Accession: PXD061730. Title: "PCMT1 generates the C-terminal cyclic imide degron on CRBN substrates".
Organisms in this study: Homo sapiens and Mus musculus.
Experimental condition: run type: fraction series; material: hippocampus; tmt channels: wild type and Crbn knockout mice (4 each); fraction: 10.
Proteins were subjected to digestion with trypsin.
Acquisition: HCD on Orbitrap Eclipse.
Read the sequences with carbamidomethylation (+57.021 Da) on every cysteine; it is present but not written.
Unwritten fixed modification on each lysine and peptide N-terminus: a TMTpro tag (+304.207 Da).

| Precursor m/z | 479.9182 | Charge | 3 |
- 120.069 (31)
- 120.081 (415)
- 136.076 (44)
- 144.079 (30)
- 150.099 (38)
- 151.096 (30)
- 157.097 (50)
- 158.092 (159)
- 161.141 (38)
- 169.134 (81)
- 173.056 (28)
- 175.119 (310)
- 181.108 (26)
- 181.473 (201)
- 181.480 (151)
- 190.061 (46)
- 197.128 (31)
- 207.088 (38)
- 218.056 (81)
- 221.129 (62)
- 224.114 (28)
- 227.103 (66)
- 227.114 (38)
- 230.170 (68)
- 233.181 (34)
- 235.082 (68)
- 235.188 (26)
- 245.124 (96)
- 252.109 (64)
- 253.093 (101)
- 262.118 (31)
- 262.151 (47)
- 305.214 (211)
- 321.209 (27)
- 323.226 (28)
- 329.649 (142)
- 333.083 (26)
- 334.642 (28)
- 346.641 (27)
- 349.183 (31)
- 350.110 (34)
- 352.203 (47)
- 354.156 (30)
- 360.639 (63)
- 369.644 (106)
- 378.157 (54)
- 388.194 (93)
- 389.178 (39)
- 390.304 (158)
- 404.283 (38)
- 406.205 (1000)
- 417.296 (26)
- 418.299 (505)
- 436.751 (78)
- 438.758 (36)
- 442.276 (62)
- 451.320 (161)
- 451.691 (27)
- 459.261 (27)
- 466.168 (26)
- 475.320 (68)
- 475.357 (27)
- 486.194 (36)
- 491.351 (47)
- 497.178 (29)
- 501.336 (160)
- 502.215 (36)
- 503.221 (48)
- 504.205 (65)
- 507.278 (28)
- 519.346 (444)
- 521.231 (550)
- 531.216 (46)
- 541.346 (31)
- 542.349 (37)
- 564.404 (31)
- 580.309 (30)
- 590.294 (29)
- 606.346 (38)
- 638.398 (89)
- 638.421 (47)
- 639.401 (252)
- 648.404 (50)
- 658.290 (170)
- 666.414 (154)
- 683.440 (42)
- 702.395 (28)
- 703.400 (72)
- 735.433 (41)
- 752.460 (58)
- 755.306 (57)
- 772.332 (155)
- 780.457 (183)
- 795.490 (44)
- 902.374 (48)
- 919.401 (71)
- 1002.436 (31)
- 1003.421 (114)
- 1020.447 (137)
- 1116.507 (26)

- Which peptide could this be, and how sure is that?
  {"LTFNHDGSSR": 0.99}

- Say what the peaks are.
  406.205 → y(4)
521.231 → y(5)
418.299 → b(1)
519.346 → b(2)
120.081 → F immonium
175.119 → y(1)
305.214 → whole tag
780.457 → b(4)
658.290 → y(6)
501.336 → b(2)-H2O
158.092 → y(1)-NH3
390.304 → a(1)
772.332 → y(7)
666.414 → b(3)
329.649 → y(6)(2+)
1020.447 → y(9)
1003.421 → y(9)-NH3
253.093 → int HD
245.124 → y(2)-NH3
388.194 → y(4)-H2O
919.401 → y(8)
504.205 → y(5)-NH3
252.109 → int NH
752.460 → a(4)
755.306 → y(7)-NH3
378.157 → y(7)-NH3(2+)
648.404 → b(3)-H2O
902.374 → y(8)-NH3
503.221 → y(5)-H2O
262.151 → y(2)
491.351 → a(2)
638.421 → a(3)
389.178 → y(4)-NH3
502.215 → y(9)-NH3(2+)
262.118 → int FN
1002.436 → y(9)-H2O
349.183 → y(3)
224.114 → int NH-CO
173.056 → int DG
451.691 → y(8)-NH3(2+)
459.261 → b(5)(2+)

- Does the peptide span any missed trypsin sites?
  None present.

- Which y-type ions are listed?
  y1, y2, y3, y4, y5, y6, y7, y8 and y9.

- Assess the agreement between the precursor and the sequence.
  The deviation from the calculated m/z of 479.9184 is -0.4 ppm.